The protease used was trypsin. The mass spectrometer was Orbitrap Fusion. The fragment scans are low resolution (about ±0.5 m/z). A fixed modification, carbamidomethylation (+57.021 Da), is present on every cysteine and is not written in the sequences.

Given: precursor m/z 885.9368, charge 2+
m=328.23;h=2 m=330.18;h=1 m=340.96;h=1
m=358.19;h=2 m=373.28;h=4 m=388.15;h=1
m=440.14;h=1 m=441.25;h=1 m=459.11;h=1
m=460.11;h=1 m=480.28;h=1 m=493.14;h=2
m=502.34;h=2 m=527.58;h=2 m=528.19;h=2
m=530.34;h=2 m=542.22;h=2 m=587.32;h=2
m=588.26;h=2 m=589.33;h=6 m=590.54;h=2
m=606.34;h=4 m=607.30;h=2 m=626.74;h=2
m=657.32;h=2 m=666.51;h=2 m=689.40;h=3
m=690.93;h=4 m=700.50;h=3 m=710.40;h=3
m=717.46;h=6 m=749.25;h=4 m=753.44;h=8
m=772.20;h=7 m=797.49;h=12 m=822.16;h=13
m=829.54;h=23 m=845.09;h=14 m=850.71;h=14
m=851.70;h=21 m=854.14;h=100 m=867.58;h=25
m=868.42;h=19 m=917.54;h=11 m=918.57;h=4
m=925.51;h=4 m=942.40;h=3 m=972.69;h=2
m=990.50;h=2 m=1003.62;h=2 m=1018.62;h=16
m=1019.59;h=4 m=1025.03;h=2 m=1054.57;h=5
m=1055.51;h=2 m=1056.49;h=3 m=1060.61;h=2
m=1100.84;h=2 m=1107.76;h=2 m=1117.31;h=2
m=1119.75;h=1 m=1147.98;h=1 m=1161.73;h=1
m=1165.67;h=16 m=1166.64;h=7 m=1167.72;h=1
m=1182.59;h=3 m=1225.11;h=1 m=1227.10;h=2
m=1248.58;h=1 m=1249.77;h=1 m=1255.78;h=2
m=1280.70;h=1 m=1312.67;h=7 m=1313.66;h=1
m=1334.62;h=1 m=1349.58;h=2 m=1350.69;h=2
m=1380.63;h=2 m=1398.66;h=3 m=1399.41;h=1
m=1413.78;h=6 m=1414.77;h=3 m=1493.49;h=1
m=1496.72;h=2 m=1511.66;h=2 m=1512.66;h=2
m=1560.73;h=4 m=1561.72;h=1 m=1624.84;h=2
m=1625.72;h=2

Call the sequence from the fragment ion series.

Precursor record: m/z 885.9368 | charge 2+ | neutral mass 1769.859 Da.

From a start of water plus a proton (19.018), the y ions read from the C-terminal end:
y? 373.28: +354.26 = a stretch that the mass alone does not identify
y? 502.34: +129.06 = E
y? 717.46: +215.12 = a gap that could be K/Q + S, or N + T
y? 917.54: +200.08 = a gap that could be A + E, or L/I + S, or T + V
y? 1018.62: +101.08 = T
y? 1165.67: +147.05 = F
y? 1312.67: +147.00 = tentatively F, or M(+15.99)
y? 1413.78: +101.11 = T
y? 1560.73: +146.95 = tentatively F, or M(+15.99)
Beyond the last y ion, up to the whole peptide (MH+): 210.14 = a gap that could be L/I + P

From a start of one proton (1.007), the b ions read from the N-terminal end:
b? 606.34: +605.33 = a stretch that the mass alone does not identify
b? 753.44: +147.10 = F
b? 925.51: +172.07 = a gap that could be A + T, or D + G
b? 1054.57: +129.06 = E
b? 1182.59: +128.02 = K/Q
b? 1398.66: +216.07 = a gap that could be D + T, or E + S
b? 1624.84: +226.18 = a gap that could be E + P, or L/I + L/I
Interval from the last b ion to the full peptide (MH+ less H2O): 128.02 = K/Q

The complement of y 917.54 lies 71.18 from b 925.51: A
The complement of y 502.34 lies 86.94 from b 1182.59: S

Reading, N- to C-terminus: [gap 210.14][gap 146.95]T[gap 147.00]FTAE(K/Q)SE[gap 226.18](K/Q) (unresolved stretches are given as masses).

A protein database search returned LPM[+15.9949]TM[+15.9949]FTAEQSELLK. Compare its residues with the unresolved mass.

- LP: calculated 210.137, observed 210.14
- M[+15.9949]: calculated 147.035, observed 146.95
- M[+15.9949]: calculated 147.035, observed 147.00
- LL: calculated 226.168, observed 226.18
The peptide's calculated mass is 1769.858 Da.

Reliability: high
Fragment ions:
y3: 373.28
y4: 502.34
y6: 717.46
y8: 917.54
y9: 1018.62
y10: 1165.67
y11: 1312.67
y12: 1413.78
y13: 1560.73
b5: 606.34
b6: 753.44
b8: 925.51
b9: 1054.57
b10: 1182.59
b12: 1398.66
b14: 1624.84
y6-17: 700.50
b5-18: 588.26
y14^2 or y7-17: 829.54
b5 iso1: 607.30
y8 iso1: 918.57
y9 iso1: 1019.59
b9 iso1: 1055.51
y10 iso1: 1166.64
y11 iso1: 1313.66
y12 iso1: 1414.77
y13 iso1: 1561.72
b14 iso1: 1625.72